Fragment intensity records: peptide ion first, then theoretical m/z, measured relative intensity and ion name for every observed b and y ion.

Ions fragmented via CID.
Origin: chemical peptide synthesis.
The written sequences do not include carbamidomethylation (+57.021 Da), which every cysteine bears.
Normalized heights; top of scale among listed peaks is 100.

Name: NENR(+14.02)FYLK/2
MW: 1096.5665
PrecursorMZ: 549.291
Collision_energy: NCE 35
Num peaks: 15
244.093 3 b2
260.197 14 y2
338.164 1 b5++
419.696 4 b6++
423.260 7 y3
427.748 78 y6++
476.238 3 b7++
492.269 13 y7++
528.253 8 b4
570.329 7 y4
675.321 11 b5
740.445 2 y5
838.384 63 b6
854.488 14 y6
951.468 100 b7

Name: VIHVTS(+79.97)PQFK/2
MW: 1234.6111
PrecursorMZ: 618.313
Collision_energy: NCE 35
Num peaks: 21
213.160 1 b2
294.181 4 y2
350.219 25 b3
359.170 2 b6++
407.697 3 b7++
422.240 1 y3
443.707 4 y7++
449.287 16 b4
471.726 26 b8++
512.237 100 y8++
519.293 30 y4
545.260 2 b9++
550.335 7 b5
568.779 68 y9++
686.291 6 y5
717.333 2 b6
787.339 23 y6
886.407 20 y7
942.444 4 b8
1023.466 6 y8
1089.513 5 b9

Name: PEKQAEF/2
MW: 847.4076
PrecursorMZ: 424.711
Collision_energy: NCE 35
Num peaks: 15
166.086 59 y1
227.103 27 b2
242.132 3 b4++
277.650 12 b5++
295.129 9 y2
342.172 100 b6++
355.198 14 b3
366.166 3 y3
376.185 7 y6++
483.256 21 b4
494.225 6 y4
554.293 30 b5
622.320 68 y5
683.336 73 b6
751.362 35 y6

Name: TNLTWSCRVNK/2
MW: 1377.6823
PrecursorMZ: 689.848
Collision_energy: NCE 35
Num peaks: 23
216.098 26 b2
261.156 13 y2
329.182 15 b3
360.224 4 y3
430.230 16 b4
475.237 8 y7++
510.240 2 b8++
516.325 14 y4
525.761 31 y8++
559.774 2 b9++
582.303 65 y9++
616.309 10 b5
639.325 12 y10++
676.356 28 y5
703.341 2 b6
763.388 99 y6
863.372 1 b7
949.467 100 y7
1019.473 13 b8
1050.515 77 y8
1118.541 38 b9
1163.599 14 y9
1232.584 24 b10